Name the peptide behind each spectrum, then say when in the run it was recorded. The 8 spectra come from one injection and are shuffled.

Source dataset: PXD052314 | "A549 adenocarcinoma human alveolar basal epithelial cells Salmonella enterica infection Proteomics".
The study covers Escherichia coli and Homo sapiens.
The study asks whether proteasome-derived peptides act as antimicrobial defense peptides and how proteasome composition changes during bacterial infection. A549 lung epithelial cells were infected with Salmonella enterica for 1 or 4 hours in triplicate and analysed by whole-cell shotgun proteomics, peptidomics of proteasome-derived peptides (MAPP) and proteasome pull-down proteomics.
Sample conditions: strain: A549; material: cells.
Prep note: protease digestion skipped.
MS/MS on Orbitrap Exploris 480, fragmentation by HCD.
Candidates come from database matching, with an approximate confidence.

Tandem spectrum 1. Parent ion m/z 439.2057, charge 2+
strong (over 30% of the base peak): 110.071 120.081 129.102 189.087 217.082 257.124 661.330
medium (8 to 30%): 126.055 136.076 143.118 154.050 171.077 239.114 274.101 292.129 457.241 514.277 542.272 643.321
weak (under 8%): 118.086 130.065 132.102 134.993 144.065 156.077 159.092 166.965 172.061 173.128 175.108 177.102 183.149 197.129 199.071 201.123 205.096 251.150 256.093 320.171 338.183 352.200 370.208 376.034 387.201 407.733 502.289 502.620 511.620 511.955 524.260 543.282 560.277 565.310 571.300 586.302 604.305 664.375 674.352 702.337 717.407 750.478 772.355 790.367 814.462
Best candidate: SEGFSIHT
Probability: 0.99
Peak assignments: imm(H) (110.071), imm(F) (120.081), internal SI-CO (173.128), internal GF-CO (177.102), a2 (189.087), b2-H2O (199.071), internal SI (201.123), internal GF (205.096), b2 (217.082), y2-H2O (239.114), internal IH (251.150), b3-H2O (256.093), y2 (257.124), b3 (274.101), internal GFS (292.129), internal SIH-H2O (320.171), internal SIH (338.183), y3-H2O (352.200), y3 (370.208), y4 (457.241), y5-H2O (586.302), y5 (604.305), y6-H2O (643.321), y6 (661.330), y7-H2O (772.355), y7 (790.367)
Elution time: 38.9 minutes

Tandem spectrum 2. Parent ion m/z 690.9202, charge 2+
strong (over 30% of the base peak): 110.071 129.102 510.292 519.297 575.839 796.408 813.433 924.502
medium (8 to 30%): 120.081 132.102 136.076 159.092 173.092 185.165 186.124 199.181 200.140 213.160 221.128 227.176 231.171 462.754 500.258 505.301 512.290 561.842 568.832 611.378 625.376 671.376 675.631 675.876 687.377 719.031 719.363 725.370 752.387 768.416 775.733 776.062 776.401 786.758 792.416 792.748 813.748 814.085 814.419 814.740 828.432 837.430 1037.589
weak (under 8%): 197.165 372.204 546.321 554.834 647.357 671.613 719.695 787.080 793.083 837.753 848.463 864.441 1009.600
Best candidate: NTRQPQAKIIVL
Probability: 0.99
Peak assignments: y1 (132.102), y2-H2O (213.160), y2 (231.171), b8²⁺ (462.754), b4 (500.258), b9-H2O²⁺ (510.292), b9²⁺ (519.297), b10²⁺ (575.839), b11²⁺ (625.376), b6 (725.370), a7 (768.416), b7 (796.408), b8 (924.502), b9 (1037.589)
Elution time: 45.8 minutes

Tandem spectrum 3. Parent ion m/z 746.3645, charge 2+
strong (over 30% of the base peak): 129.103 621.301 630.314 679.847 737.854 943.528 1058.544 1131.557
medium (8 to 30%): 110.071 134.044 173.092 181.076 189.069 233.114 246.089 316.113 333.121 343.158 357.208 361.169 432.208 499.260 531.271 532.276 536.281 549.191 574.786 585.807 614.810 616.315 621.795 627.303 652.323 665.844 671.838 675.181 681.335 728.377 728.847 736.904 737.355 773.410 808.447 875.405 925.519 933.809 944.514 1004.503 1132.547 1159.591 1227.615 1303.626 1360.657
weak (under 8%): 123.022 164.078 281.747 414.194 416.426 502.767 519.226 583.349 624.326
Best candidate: MGGSTDGLRQKQVD
Probability: 0.99
Peak assignments: y1 (134.044), b2 (189.069), y2 (233.114), b3 (246.089), b4 (333.121), y3-H2O (343.158), y3 (361.169), b6 (549.191), y11-H2O²⁺ (614.810), b12-H2O²⁺ (621.301), b12-NH3²⁺ (621.795), b12²⁺ (630.314), y12²⁺ (652.323), y13-H2O²⁺ (671.838), b13²⁺ (679.847), prec-H2O²⁺ (737.355), prec-NH3²⁺ (737.854), y6 (773.410), b9 (875.405), y8-H2O (925.519), y8 (943.528), y9 (1058.544), b11 (1131.557), y10 (1159.591), y13 (1360.657)
Elution time: 21.0 minutes

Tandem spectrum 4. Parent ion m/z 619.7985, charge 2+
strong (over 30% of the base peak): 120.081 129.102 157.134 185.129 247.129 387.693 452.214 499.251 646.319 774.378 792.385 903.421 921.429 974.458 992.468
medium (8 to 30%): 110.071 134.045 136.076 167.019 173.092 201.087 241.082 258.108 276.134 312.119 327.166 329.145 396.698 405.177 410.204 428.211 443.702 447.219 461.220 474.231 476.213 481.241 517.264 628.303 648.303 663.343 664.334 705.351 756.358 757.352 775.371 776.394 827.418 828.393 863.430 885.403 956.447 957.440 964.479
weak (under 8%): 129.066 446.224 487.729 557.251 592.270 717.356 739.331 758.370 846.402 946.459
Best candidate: ESKTAFQEALD
Probability: 0.99
Peak assignments: imm(F) (120.081), y1 (134.045), internal AL-CO (157.134), internal TA (173.092), internal AL (185.129), internal EA (201.087), y2 (247.129), internal QE (258.108), internal FQ (276.134), b3-H2O (327.166), internal QEA (329.145), b7-H2O²⁺ (387.693), b7²⁺ (396.698), internal FQE (405.177), b4-H2O (428.211), b4 (446.224), b8-H2O²⁺ (452.214), b8²⁺ (461.220), internal AFQE (476.213), b9-H2O²⁺ (487.729), b5-H2O (499.251), b5 (517.264), y5-H2O (557.251), b6-H2O (646.319), b6 (664.334), b7-H2O (774.378), b7 (792.385), b8-H2O (903.421), b8 (921.429), a9 (964.479), b9-H2O (974.458), b9 (992.468)
Elution time: 41.2 minutes

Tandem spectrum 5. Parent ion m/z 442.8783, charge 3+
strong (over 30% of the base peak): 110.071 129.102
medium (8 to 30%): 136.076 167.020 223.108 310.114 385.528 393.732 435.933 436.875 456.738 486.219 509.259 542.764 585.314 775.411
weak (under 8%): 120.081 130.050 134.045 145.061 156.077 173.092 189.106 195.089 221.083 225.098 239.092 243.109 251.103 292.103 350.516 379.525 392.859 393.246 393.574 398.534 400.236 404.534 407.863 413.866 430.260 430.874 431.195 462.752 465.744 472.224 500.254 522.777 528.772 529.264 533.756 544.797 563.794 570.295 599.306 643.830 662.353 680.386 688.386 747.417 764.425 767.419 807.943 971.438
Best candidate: DGHSYSPRAIHS
Probability: 0.99
Peak assignments: imm(H) (110.071), imm(Y) (136.076), a2 (145.061), internal GH (195.089), internal SY-CO (223.108), y2-H2O (225.098), y2 (243.109), internal SY (251.103), b3-H2O (292.103), b3 (310.114), y10³⁺ (385.528), y11³⁺ (404.534), prec-H2O³⁺ (436.875), y8-H2O²⁺ (456.738), y8²⁺ (465.744), b9²⁺ (486.219), y9-H2O²⁺ (500.254), y9²⁺ (509.259), b10-H2O²⁺ (533.756), b10²⁺ (542.764), y6 (680.386), y7 (767.419), b9 (971.438)
Elution time: 18.6 minutes

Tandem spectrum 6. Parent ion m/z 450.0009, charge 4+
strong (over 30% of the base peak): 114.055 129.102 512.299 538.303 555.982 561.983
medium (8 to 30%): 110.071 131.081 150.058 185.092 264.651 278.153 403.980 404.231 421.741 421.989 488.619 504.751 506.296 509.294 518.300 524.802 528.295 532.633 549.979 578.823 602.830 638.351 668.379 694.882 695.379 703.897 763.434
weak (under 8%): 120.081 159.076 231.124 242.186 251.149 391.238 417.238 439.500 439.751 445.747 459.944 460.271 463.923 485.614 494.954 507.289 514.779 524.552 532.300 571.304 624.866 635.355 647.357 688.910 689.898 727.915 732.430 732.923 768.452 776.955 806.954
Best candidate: [+42.0106]-AASAKRKQEEKHLKM
Probability: 0.99
Peak assignments: imm(H) (110.071), b1 (114.055), internal AS-CO (131.081), y1 (150.058), internal AS (159.076), b2 (185.092), internal LK (242.186), internal HL (251.149), y4²⁺ (264.651), y2 (278.153), y3 (391.238), y13⁴⁺ (403.980), y13⁴⁺+i (404.231), y14⁴⁺ (421.741), y14⁴⁺+i (421.989), prec-NH3⁴⁺ (445.747), y11³⁺ (485.614), b13³⁺ (507.289), y12³⁺ (509.294), y4 (528.295), y13³⁺ (538.303), b14³⁺ (549.979), y14³⁺ (561.983), b10²⁺ (571.304), b11²⁺ (635.355), b12-H2O²⁺ (694.882), b12-H2O²⁺+i (695.379), y11²⁺ (727.915), y12²⁺ (763.434), y13²⁺ (806.954)
Elution time: 14.9 minutes

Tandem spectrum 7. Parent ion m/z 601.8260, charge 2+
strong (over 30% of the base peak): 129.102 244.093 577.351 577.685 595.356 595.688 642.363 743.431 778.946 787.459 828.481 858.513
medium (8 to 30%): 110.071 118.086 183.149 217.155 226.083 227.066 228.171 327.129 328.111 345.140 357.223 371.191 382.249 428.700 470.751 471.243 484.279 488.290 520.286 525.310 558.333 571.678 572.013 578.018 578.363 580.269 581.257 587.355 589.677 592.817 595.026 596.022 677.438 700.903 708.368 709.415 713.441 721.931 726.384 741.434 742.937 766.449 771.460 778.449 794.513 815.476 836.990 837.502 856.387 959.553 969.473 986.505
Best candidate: QDTPGVKM[+15.9949]IVV
Probability: 0.99
Peak assignments: y1 (118.086), y2 (217.155), b2-H2O (226.083), b2-NH3 (227.066), b2 (244.093), b3-H2O (327.129), b3-NH3 (328.111), b3 (345.140), b8-NH3²⁺ (428.700), internal VKM[+15.9949]I (488.290), b6-H2O (580.269), b6-NH3 (581.257), prec-H2O²⁺ (592.817), internal PGVKM[+15.9949]I (642.363), b7-H2O (708.368), b7 (726.384), y8-CH4SO (794.513), b8-NH3 (856.387), y8 (858.513), y9 (959.553), b9-NH3 (969.473), b9 (986.505)
Elution time: 44.6 minutes

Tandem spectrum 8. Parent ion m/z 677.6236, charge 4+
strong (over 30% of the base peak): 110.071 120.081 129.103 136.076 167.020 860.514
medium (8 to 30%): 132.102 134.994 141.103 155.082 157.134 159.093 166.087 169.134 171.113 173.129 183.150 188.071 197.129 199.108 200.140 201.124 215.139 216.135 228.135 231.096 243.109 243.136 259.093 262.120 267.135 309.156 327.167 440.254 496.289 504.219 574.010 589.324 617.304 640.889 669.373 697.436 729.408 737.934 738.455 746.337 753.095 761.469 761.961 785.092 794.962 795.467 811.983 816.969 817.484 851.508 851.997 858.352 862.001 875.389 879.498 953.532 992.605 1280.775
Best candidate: FNNQIEELPTQISSLQKLKHLNL
Probability: 0.99
Peak assignments: imm(H) (110.071), imm(F) (120.081), y1 (132.102), y2-H2O (228.135), b2 (262.120), internal PTQ-H2O (309.156), internal PTQ (327.167), internal LPTQ (440.254), y4 (496.289), b4 (504.219), y15³⁺ (574.010), b5 (617.304), y11²⁺ (640.889), y12²⁺ (697.436), b6 (746.337), y13²⁺ (761.469), y14²⁺ (811.983), y15-H2O²⁺ (851.508), y15-NH3²⁺ (851.997), b7-NH3 (858.352), y15²⁺ (860.514), b7 (875.389), y11 (1280.775)
Elution time: 75.4 minutes